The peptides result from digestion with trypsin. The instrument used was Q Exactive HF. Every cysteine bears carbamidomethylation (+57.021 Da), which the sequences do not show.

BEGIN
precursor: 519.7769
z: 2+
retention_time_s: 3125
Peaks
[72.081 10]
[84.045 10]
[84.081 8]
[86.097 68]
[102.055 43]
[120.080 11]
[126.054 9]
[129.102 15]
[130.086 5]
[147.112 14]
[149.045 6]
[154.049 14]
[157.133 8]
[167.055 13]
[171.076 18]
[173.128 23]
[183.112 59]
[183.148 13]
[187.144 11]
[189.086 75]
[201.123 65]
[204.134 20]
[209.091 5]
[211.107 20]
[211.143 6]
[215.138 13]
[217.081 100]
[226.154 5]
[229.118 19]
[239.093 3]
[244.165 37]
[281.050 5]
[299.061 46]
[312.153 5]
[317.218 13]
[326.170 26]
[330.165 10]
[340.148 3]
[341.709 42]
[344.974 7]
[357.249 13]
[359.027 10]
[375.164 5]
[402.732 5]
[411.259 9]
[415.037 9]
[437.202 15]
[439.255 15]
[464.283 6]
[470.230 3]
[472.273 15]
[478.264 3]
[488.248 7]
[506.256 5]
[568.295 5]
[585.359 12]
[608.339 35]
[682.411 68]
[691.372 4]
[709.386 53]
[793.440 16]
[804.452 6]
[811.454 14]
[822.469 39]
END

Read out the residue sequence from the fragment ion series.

The precursor ion (m/z 519.7769, charge 2+) has a neutral mass of 1037.539 Da.

y series, reading in from the C-terminus, initial value water plus a proton (19.018):
y1 147.112: +128.094 = K
y2 204.134: +57.022 = G
y3 317.218: +113.084 = L/I
y4 464.283: +147.065 = F
y6 608.339: +144.056 = possibly G + S
y7 709.386: +101.047 = T
y8 822.469: +113.083 = L/I
From the end of the y ladder to the whole peptide (MH+): 216.08 = possibly D + T, or E + S

Take a proton (1.007) as the start and read the b series from the N-terminus:
b2 217.081: +216.074 = possibly D + T, or E + S
b3 330.165: +113.084 = L/I

Combined: <216.074>LT<144.056>FLGK. These steps give only the mass of each gap. L = Leu or Ile.

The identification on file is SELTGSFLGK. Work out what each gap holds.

216.074: SE, 216.075 by calculation
144.056: GS, 144.053 by calculation
Calculated mass 1037.539 Da; observed 1037.539 Da.

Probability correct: 0.99
Fragment annotation: 84.045 -> E-H2O immonium, 84.081 -> K-NH3 immonium, 86.097 -> L/I immonium, 102.055 -> E immonium, 120.080 -> F immonium, 129.102 -> y1-H2O+, 130.086 -> y1-NH3+, 147.112 -> y1+, 189.086 -> a2+, 204.134 -> y2+, 217.081 -> b2+, 312.153 -> b3-H2O+, 317.218 -> y3+, 330.165 -> b3+, 402.732 -> y8-H2O++, 464.283 -> y4+, 608.339 -> y6+, 691.372 -> y7-H2O+, 709.386 -> y7+, 804.452 -> y8-H2O+, 822.469 -> y8+
Probably mixed in: EVEPLDLPK, 2+, precursor 520.29. Ions: 229.118 -> b2+, 244.165 -> y2+, 357.249 -> y3+, 472.273 -> y4+, 568.295 -> b5+, 585.359 -> y5+, 682.411 -> y6+, 811.454 -> y7+